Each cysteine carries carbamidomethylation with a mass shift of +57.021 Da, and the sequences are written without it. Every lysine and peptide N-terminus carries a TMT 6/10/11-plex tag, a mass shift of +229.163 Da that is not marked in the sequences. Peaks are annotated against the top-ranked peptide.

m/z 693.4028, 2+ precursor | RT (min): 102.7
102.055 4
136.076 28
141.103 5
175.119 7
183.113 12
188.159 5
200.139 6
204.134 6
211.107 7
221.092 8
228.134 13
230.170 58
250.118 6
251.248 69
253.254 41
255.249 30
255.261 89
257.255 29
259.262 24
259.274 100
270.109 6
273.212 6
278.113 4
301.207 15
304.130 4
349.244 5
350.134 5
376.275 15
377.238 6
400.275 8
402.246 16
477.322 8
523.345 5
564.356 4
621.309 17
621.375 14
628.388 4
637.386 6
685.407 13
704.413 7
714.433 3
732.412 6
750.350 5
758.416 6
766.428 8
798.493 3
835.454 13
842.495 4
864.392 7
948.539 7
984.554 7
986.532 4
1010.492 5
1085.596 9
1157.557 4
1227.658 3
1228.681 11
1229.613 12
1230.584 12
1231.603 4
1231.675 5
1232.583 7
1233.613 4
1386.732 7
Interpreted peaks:
175.119,y1
402.246,y3
758.416,y7
986.532,y9
1085.596,y10
301.207,b1
400.275,b2
628.388,b4
685.407,b5
798.493,b6
984.554,b8
273.212,a1
102.055,immonium E
230.170,cleaved tag
Candidate: AVVEGIADQVR - high
Molecular formula: C57[13C]4H105N16[15N]O19
Monoisotopic mass: 1384.7877 Da
Mass error: +2.4 ppm
Share of listed intensity explained: 19%
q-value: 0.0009
Source protein: Tyrosine-protein kinase shark (MGAL_10B045549, A0A8B6FTS3)
Taxon: Mytilus galloprovincialis
Observed mass: 1384.791 Da
Residues whose order the peaks leave open: V3-E4, A7-D8, Q9-V10
Likely interfering peptide: FEDENFK (2+), giving y1 376.275, y2 523.345, b3 621.309, y3 637.386, b4 750.350, y4 766.428, b5 864.392

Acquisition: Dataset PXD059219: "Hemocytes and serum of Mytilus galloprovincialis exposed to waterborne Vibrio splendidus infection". Sample species: Mytilus galloprovincialis. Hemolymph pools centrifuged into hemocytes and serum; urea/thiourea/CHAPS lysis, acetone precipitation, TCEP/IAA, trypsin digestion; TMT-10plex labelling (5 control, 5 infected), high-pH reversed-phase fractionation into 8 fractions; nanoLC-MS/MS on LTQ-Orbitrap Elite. Experimental condition: run type: fraction series; material: hemocytes; tmt mix: 5 control and 5 Vibrio splendidus infected pools; fraction: high pH fraction 4. Cleaved with trypsin. The spectra were recorded on LTQ Orbitrap Elite.